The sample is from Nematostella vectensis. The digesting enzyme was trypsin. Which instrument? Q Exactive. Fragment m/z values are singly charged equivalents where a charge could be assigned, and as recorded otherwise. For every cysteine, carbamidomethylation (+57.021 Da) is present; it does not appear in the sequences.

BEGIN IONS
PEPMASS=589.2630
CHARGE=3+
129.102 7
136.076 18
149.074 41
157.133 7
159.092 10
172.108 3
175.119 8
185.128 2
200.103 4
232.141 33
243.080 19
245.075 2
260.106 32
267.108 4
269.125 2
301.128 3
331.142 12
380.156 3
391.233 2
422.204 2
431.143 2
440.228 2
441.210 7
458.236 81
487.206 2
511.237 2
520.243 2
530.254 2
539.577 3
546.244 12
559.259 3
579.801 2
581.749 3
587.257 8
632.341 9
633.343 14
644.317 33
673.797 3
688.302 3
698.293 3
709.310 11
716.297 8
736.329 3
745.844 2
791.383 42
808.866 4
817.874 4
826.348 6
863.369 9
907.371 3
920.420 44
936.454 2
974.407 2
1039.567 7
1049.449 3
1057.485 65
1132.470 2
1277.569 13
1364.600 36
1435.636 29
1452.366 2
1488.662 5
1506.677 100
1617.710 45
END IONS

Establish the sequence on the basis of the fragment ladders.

The precursor at m/z 589.2630 with charge 3+ has a neutral mass of 1764.767 Da.

y ions in order from the C-terminus, measured from water plus a proton (19.018):
y1 175.119: +156.101 = R
y2 232.141: +57.022 = G
y4 458.236: +226.095 = a gap consistent with E + P
y5 644.317: +186.081 = W
y6 791.383: +147.066 = F
y7 920.420: +129.037 = E
y8 1057.485: +137.065 = H
y10 1277.569: +220.084 = a gap consistent with G + Y
y11 1364.600: +87.031 = S
y12 1435.636: +71.036 = A
y13 1506.677: +71.041 = A
Step from the last y ion to MH+: 259.10 = a gap consistent with C(+57.02) + V, or M + Q

From the N-terminus, the b series, with one proton (1.007) as its origin:
b2 260.106: +259.099 = a gap consistent with C(+57.02) + V, or M + Q
b3 331.142: +71.036 = A

These steps get as far as {259.099}AAS{220.084}HEFW{226.095}GR, leaving the gaps open.

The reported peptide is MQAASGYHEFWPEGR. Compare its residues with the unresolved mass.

Gap 259.099 -> MQ (259.099)
Gap 220.084 -> GY (220.085)
Gap 226.095 -> PE (226.095)
The peptide's calculated mass is 1764.768 Da.

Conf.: 0.99
Peak assignments:
- imm(Y), 136.076
- imm(W), 159.092
- int QA-CO, 172.108
- y1, 175.119
- int QA, 200.103
- y2, 232.141
- b2-NH3, 243.080
- b2, 260.106
- int HE, 267.108
- int YH, 301.128
- b3, 331.142
- y4-H2O, 440.228
- y4-NH3, 441.210
- y4, 458.236
- y8-H2O++, 520.243
- y5, 644.317
- y11-H2O++, 673.797
- y6, 791.383
- y14-H2O++, 808.866
- y14++, 817.874
- y7, 920.420
- y8, 1057.485
- y10, 1277.569
- y11, 1364.600
- y12, 1435.636
- y13-H2O, 1488.662
- y13, 1506.677
- y14-NH3, 1617.710